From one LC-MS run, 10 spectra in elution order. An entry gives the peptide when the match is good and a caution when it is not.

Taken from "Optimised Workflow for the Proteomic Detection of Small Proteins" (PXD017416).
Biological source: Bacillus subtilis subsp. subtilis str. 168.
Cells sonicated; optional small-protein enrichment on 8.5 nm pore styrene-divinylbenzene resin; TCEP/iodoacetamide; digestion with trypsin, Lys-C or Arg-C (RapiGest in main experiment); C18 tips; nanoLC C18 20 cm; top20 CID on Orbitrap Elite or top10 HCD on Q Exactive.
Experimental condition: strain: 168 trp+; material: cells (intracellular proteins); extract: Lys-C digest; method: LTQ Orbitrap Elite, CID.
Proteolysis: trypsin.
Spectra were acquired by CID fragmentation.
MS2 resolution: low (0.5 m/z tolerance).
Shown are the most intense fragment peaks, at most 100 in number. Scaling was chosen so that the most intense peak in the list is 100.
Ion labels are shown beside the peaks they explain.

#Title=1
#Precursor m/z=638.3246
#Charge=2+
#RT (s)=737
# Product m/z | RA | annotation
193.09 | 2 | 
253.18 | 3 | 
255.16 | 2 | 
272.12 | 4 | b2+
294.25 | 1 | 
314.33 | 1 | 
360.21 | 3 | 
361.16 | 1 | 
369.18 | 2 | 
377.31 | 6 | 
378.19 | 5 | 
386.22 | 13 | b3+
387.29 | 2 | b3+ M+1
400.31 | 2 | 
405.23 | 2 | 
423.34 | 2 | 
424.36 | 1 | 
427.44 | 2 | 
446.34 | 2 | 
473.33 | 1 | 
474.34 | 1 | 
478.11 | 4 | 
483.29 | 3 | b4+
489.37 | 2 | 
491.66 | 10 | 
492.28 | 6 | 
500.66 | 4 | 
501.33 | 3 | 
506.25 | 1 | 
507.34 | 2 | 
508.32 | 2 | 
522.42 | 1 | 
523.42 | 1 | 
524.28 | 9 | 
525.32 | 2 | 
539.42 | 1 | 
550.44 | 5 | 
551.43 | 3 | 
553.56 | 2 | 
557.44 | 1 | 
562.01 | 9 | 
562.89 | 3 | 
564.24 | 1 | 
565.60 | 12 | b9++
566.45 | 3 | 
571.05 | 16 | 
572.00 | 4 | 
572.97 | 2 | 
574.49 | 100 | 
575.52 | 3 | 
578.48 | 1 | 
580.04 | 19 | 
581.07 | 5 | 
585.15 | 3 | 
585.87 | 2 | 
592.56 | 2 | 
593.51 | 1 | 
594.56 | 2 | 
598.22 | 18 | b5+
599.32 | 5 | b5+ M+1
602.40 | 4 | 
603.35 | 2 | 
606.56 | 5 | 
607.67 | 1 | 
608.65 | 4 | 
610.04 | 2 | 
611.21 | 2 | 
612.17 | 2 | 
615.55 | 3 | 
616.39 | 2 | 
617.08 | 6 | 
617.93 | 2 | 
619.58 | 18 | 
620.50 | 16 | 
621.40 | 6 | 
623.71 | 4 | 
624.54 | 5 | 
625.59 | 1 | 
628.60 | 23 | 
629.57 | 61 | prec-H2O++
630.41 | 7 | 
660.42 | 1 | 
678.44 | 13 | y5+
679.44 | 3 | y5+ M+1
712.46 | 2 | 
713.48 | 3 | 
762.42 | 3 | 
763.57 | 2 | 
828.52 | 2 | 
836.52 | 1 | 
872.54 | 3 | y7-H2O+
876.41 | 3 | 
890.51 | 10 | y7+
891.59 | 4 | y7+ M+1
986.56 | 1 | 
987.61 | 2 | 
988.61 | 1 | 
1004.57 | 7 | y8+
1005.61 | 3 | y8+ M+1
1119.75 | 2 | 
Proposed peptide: RN[Deamidated]NPDRVEFK (prob. 99%)
Neutral mass: 1274.635 Da

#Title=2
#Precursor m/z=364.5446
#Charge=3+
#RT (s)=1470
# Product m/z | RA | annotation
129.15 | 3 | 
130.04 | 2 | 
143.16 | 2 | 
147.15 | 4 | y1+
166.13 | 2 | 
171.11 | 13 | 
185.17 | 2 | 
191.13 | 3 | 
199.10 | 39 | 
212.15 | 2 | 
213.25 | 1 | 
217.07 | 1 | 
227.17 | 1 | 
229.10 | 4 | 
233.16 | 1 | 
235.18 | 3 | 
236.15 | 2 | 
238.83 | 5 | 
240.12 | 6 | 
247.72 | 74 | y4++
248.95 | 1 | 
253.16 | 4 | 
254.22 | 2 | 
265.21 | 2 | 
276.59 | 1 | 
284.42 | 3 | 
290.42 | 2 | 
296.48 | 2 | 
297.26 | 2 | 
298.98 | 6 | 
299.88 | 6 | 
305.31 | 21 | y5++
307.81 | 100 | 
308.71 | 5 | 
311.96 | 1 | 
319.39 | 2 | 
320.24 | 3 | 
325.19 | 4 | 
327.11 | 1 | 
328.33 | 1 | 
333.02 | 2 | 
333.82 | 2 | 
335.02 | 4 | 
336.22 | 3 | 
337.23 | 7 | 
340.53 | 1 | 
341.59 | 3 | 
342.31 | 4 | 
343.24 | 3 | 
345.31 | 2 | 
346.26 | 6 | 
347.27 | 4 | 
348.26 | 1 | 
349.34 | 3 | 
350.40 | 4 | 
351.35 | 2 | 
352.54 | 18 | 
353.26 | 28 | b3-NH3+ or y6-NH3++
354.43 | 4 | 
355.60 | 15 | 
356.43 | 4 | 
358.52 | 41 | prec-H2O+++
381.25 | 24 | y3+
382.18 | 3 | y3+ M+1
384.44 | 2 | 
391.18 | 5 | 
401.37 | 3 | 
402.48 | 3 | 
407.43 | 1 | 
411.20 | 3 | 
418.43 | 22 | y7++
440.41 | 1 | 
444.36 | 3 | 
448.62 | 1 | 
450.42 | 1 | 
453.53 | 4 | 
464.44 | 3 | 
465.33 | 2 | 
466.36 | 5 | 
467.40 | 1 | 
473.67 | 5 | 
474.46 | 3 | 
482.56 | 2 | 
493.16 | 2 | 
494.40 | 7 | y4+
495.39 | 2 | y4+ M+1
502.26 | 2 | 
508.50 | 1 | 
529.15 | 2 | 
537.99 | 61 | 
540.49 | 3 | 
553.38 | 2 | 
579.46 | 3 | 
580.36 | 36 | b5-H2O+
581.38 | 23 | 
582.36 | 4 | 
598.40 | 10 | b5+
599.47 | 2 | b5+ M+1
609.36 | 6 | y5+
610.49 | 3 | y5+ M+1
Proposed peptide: QQILDLPHK (prob. 99%)
Neutral mass: 1090.612 Da

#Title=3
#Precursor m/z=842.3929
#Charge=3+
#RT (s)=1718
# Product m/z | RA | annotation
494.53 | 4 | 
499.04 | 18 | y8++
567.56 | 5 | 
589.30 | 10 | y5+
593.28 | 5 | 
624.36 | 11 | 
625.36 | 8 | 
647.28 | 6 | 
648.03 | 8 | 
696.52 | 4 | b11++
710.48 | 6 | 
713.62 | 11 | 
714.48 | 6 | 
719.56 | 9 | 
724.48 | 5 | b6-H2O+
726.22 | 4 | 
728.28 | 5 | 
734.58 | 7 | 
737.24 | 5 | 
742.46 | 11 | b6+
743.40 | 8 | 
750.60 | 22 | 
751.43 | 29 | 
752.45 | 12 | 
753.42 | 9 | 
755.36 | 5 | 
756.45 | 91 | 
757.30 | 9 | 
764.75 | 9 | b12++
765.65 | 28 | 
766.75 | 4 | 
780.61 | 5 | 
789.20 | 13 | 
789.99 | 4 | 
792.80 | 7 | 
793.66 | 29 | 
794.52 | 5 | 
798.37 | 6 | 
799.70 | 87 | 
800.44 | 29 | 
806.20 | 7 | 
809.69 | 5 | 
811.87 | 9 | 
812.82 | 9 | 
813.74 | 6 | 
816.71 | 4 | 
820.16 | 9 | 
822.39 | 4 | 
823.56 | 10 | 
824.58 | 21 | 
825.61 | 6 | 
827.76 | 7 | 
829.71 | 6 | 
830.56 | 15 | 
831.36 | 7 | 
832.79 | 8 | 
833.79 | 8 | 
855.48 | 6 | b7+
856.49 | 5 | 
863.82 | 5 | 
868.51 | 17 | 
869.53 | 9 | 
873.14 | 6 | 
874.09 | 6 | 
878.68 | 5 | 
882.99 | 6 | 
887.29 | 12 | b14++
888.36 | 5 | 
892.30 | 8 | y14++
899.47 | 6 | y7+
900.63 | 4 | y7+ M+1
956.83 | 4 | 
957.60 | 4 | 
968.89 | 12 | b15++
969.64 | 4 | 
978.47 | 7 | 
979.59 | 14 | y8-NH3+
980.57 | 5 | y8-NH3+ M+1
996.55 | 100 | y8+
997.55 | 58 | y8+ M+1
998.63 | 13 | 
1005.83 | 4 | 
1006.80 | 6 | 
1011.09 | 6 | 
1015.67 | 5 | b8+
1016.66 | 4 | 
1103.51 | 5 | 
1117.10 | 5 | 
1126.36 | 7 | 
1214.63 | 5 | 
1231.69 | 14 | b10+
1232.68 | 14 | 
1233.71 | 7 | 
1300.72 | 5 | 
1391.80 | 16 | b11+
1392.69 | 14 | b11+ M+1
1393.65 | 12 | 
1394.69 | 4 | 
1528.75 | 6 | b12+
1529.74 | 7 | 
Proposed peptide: EEVRVEIC[Carbamidomethyl]SEC[Carbamidomethyl]HPFYTGRQK via the M+1 peak (prob. 45%) or something else (prob. 55%)
Neutral mass: 2524.157 Da (M+1 peak)

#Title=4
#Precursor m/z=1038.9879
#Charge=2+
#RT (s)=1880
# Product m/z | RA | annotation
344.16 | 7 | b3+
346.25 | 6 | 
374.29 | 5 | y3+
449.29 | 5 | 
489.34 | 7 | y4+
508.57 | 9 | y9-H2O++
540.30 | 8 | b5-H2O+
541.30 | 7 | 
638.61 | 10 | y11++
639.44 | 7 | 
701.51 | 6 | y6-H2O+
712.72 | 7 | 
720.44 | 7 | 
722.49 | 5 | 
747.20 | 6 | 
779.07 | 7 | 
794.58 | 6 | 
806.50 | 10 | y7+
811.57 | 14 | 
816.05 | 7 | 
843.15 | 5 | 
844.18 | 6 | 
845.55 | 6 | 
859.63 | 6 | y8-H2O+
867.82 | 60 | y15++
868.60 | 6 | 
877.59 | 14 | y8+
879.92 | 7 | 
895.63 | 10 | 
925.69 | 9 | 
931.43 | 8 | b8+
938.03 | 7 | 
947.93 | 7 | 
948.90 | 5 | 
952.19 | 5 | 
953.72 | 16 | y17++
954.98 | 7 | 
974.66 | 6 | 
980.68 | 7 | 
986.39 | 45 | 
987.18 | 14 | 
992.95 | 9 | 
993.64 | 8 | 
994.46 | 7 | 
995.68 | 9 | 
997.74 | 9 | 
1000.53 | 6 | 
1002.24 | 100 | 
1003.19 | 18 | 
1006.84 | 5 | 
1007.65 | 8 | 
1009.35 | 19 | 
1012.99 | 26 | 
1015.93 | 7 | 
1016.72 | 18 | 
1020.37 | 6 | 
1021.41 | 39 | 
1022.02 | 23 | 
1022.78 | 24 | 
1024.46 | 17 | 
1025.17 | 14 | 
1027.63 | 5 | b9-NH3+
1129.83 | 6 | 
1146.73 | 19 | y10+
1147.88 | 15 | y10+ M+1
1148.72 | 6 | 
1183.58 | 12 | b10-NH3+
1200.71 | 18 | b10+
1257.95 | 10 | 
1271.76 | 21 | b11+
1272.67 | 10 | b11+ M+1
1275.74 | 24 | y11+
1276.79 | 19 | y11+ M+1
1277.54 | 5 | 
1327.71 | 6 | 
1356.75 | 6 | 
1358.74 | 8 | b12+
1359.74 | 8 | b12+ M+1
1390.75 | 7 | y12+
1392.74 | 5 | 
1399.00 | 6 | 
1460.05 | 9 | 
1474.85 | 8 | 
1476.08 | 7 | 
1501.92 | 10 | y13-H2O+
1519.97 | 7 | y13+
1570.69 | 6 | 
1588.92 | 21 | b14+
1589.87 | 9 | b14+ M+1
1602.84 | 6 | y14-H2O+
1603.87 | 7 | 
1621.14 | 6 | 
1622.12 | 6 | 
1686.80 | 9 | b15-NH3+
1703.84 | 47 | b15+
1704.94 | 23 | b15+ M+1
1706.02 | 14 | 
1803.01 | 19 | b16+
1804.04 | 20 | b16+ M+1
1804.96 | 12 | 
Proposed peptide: [Carbamidomethyl]-NGDITEDELRASTEDVQK (prob. 65%) or NGD[Carbamidomethyl]ITEDELRASTEDVQK (prob. 5%) or something else (prob. 30%)
Neutral mass: 2075.961 Da

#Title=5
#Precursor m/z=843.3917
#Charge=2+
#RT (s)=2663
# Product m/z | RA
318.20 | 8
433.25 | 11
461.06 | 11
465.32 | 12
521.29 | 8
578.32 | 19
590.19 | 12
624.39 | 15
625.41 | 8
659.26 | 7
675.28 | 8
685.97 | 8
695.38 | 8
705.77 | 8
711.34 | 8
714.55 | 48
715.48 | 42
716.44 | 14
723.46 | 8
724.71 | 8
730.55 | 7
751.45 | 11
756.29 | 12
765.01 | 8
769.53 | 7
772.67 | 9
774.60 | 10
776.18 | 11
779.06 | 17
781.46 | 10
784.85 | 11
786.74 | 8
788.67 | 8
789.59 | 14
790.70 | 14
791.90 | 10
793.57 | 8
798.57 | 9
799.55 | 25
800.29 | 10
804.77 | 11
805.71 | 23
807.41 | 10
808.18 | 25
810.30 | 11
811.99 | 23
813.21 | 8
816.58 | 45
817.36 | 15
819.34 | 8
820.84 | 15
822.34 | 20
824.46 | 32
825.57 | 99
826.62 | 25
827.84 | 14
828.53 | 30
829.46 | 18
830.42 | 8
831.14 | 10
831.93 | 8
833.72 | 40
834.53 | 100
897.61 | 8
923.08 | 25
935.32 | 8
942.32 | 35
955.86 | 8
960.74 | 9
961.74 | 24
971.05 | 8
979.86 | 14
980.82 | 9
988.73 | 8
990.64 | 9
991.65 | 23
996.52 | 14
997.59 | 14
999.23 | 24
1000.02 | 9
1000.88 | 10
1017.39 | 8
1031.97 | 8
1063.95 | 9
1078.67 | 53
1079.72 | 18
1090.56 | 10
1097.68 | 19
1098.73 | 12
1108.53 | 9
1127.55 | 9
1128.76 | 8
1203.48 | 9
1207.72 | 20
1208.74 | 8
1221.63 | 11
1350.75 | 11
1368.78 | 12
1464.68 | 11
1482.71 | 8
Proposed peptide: unidentified
Neutral mass: 1684.769 Da

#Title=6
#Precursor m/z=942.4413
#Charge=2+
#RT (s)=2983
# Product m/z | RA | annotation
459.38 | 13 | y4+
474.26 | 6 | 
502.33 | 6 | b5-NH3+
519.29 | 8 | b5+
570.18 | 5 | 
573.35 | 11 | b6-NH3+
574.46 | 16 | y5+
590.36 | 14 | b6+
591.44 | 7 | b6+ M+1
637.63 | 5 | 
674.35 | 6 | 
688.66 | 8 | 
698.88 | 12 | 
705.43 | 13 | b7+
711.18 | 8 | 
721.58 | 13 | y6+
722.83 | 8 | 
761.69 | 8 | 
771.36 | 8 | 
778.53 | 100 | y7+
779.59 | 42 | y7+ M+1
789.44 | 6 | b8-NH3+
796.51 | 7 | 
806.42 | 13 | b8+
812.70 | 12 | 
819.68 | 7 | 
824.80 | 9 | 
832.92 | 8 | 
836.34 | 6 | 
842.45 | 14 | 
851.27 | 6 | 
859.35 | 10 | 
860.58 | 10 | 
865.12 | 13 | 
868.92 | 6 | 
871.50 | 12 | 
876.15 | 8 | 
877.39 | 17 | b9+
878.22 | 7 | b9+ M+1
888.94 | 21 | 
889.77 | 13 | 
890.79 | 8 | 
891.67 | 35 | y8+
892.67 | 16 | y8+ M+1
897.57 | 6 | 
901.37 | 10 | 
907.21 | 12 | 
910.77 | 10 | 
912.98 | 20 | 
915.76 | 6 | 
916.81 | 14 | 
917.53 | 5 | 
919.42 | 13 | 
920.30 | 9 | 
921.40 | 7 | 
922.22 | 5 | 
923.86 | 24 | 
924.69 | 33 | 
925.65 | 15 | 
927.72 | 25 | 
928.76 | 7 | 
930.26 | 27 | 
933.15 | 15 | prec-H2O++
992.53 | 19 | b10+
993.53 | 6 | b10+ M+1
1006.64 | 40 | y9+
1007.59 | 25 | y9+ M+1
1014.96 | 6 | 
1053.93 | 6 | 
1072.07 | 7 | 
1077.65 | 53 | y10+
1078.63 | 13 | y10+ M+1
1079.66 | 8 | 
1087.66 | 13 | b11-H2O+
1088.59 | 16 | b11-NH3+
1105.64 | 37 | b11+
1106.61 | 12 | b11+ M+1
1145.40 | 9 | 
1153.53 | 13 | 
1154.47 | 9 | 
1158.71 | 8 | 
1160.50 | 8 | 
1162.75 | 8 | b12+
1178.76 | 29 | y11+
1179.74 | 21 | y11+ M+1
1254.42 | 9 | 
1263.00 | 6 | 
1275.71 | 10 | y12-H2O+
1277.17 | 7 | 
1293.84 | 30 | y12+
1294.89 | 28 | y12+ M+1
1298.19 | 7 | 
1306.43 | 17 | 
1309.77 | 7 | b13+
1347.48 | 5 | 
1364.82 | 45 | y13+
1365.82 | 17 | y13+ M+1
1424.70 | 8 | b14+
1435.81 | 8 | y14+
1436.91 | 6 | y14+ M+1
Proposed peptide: FADNAADTADIGFDAQLK via the M+1 peak (prob. 90%)
Neutral mass: 1882.868 Da (M+1 peak)

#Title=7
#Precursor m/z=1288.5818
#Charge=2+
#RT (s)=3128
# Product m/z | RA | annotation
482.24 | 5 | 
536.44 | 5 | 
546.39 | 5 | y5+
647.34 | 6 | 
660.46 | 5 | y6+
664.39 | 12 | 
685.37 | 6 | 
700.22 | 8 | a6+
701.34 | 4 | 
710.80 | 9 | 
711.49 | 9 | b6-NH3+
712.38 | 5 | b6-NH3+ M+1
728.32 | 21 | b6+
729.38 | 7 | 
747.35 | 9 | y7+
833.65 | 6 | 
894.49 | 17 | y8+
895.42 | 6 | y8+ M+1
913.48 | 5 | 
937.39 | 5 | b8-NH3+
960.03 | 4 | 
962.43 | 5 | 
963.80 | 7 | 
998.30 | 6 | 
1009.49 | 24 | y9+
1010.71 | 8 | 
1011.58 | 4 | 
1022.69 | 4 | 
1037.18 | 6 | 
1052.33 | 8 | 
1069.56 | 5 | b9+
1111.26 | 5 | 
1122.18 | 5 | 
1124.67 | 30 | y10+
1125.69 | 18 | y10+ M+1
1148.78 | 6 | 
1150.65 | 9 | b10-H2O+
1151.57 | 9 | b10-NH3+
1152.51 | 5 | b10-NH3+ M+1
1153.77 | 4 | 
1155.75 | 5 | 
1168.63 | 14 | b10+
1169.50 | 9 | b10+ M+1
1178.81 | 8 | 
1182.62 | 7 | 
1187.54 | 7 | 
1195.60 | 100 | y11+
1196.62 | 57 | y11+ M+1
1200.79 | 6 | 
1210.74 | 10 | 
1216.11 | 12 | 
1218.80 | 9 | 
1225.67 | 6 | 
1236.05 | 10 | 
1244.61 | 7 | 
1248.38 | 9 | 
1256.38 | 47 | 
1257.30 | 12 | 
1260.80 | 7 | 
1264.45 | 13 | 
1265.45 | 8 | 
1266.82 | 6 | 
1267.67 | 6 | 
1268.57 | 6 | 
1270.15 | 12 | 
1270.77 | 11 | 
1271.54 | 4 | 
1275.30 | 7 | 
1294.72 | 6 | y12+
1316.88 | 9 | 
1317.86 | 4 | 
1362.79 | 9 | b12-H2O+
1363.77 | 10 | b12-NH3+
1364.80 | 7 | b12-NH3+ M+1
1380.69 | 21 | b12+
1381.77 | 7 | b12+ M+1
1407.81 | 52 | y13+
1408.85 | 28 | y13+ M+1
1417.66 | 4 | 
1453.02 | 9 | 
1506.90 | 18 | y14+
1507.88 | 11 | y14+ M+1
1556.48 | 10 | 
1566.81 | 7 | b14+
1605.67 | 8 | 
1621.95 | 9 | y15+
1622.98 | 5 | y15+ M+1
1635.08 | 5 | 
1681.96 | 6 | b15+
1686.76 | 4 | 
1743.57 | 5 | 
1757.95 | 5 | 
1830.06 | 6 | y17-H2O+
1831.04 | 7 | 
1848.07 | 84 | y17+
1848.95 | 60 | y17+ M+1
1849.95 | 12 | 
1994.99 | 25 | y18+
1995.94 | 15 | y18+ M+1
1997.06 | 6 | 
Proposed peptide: GVNFYM[Oxidation]PEDVLVADDFSNDANVK via the M+1 peak (prob. 55%) or GVN[Deamidated]FYM[Oxidation]PEDVLVADDFSNDANVK (prob. 15%) or something else (prob. 30%)
Neutral mass: 2575.149 Da (M+1 peak)

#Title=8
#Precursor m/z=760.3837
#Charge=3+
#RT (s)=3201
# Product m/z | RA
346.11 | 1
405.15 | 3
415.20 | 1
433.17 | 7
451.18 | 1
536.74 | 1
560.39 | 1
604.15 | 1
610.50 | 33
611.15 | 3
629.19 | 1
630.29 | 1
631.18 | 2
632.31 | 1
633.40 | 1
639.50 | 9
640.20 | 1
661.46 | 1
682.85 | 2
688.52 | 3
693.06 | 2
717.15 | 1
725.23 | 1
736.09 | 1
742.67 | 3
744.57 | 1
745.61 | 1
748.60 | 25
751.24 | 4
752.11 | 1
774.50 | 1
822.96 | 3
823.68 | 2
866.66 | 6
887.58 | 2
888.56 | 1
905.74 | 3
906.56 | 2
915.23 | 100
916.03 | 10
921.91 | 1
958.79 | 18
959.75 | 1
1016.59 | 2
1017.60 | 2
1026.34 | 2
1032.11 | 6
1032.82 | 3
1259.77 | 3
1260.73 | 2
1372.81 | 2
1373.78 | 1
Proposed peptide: unassigned
Neutral mass: 2278.129 Da

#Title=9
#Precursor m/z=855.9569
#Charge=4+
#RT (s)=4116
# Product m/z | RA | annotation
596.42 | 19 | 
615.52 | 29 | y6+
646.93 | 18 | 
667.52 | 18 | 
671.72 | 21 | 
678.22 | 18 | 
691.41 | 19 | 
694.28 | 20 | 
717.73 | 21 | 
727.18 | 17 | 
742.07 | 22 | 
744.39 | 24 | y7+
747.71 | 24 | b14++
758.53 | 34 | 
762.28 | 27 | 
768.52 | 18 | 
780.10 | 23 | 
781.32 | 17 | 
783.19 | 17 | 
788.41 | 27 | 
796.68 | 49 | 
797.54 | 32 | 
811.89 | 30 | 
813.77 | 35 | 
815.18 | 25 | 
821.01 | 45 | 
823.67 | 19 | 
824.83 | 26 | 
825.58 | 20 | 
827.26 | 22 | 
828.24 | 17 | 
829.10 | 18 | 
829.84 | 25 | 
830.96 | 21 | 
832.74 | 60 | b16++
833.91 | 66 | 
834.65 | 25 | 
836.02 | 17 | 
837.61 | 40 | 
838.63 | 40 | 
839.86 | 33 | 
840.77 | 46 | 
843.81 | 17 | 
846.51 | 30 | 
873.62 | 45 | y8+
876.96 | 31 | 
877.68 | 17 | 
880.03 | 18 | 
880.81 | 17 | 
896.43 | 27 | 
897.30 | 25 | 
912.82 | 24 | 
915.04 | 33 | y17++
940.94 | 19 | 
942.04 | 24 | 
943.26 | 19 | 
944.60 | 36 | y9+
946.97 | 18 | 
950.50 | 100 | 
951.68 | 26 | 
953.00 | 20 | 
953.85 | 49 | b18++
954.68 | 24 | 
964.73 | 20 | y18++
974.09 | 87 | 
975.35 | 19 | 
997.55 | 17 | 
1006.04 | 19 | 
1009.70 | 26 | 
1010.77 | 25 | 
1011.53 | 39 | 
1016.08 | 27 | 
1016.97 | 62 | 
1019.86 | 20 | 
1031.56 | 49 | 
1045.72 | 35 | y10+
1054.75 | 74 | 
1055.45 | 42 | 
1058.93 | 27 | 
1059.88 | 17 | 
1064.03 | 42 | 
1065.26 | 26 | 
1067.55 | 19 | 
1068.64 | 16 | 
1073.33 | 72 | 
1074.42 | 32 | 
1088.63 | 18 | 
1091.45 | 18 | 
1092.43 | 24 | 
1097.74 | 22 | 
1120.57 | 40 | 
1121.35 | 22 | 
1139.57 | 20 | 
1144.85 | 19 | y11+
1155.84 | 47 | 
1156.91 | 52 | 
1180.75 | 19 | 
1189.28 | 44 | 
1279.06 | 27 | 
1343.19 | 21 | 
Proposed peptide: AMRVPTPNVSLVDLVAELNQEVTAEEVNAALK (prob. 90%)
Neutral mass: 3419.798 Da

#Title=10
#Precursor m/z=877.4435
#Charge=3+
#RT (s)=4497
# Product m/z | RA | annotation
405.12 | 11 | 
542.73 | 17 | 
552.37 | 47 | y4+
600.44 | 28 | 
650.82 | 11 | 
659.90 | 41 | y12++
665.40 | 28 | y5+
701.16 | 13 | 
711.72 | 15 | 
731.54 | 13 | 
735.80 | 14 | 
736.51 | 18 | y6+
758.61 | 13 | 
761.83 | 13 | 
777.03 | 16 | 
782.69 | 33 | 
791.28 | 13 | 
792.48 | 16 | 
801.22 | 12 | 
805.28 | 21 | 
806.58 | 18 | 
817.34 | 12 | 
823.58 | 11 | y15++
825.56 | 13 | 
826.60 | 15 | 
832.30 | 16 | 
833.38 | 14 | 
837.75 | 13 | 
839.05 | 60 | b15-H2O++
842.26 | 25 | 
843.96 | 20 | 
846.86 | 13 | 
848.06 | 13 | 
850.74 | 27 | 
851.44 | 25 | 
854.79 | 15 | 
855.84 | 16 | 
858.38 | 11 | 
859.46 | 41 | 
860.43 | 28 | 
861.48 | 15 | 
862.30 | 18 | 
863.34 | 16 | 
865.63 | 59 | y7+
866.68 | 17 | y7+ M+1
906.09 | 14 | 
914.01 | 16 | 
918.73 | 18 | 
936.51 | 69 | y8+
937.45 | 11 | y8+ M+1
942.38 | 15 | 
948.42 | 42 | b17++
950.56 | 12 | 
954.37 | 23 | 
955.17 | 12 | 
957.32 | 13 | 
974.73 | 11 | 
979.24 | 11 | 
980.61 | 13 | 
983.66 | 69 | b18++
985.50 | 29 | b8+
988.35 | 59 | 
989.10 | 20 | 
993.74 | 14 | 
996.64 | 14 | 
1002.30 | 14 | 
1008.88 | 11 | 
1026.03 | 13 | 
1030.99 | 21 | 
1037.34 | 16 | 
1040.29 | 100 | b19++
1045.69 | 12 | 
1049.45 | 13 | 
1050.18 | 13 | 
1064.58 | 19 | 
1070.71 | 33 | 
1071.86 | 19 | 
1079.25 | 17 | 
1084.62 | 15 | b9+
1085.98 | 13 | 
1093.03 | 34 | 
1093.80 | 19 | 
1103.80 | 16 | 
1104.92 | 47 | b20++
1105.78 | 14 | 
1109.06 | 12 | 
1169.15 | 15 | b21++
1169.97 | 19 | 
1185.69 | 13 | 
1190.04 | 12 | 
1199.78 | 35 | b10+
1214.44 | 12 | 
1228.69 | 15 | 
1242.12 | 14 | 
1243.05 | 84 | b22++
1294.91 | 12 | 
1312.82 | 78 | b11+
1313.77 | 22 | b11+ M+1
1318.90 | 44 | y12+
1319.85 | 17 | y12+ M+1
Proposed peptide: [Delta:H(2)C(2)]-EERMENGIVDLPATLAEALEEFK (prob. 70%) or something else (prob. 30%)
Neutral mass: 2629.309 Da